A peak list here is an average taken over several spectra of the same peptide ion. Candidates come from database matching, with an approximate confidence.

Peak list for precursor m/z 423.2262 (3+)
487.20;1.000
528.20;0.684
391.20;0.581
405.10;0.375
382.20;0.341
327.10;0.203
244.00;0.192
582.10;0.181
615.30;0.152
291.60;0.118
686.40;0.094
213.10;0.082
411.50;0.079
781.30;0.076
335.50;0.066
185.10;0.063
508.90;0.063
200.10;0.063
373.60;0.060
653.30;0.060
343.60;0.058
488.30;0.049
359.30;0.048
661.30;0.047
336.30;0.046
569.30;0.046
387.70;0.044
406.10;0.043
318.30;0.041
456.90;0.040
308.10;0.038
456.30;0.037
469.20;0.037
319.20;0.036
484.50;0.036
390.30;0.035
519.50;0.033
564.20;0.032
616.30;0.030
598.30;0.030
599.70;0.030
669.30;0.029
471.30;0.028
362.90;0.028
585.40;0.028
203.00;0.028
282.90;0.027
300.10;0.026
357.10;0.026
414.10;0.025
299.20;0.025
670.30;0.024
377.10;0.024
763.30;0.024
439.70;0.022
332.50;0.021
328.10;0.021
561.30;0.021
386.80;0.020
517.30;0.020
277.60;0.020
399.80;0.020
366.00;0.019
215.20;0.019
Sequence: VLSGPQAQPAGDK
Estimated confidence: 99%
Mods: none
Formula: C54H90N16O19
From protein: 6-phosphogluconate dehydrogenase, decarboxylating (gnd, P00350)
Peaks accounted for: a2 (185.10), b2 (213.10), y2-H2O or y5 2+ (244.00), b6 2+ (291.60), b3 (300.10), y6 2+ (308.10), b7 2+ (327.10), y7 2+ (343.60), b4 (357.10), b8-H2O 2+ (382.20), b8 2+ (391.20), y5-H2O (469.20), y5 (487.20), y5 iso1 (488.30), y11 2+ (528.20), y6 (615.30), y6 iso1 (616.30), b7 (653.30), y7 (686.40), b8 (781.30)

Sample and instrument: Sample origin: Escherichia coli. Acquired with CID fragmentation. Fragment m/z values are accurate only to about 0.5.